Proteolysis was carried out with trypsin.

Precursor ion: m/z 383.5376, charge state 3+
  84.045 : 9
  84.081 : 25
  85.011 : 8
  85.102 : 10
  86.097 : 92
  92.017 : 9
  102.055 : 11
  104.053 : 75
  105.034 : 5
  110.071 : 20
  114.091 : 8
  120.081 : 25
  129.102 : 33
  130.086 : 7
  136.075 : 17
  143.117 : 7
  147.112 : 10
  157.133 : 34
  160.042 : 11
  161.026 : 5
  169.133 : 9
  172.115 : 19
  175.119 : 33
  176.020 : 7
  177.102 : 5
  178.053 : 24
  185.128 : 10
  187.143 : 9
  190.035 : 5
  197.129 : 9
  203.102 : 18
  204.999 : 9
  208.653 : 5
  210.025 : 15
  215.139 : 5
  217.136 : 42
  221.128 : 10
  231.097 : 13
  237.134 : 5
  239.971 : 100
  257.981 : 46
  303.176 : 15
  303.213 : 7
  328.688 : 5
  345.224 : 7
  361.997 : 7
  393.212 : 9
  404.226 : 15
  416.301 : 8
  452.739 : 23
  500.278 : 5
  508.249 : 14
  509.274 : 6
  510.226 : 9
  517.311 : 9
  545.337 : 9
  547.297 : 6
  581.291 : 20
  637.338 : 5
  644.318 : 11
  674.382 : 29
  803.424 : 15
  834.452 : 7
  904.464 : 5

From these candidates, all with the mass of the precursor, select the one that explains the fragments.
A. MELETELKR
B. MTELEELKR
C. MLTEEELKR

The answer is MLTEEELKR, option C.

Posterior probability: 0.99
Annotated peaks: 84.045 = imm E-H2O, 84.081 = imm K-NH3, 86.097 = imm L/I, 102.055 = imm E, 104.053 = imm M, 175.119 = y1, 208.653 = y3++, 217.136 = a2, 303.213 = y2, 328.688 = y5-H2O++, 393.212 = y6-H2O++, 416.301 = y3, 452.739 = y7++, 500.278 = y8-H2O++, 509.274 = y8++, 545.337 = y4, 674.382 = y5, 803.424 = y6, 904.464 = y7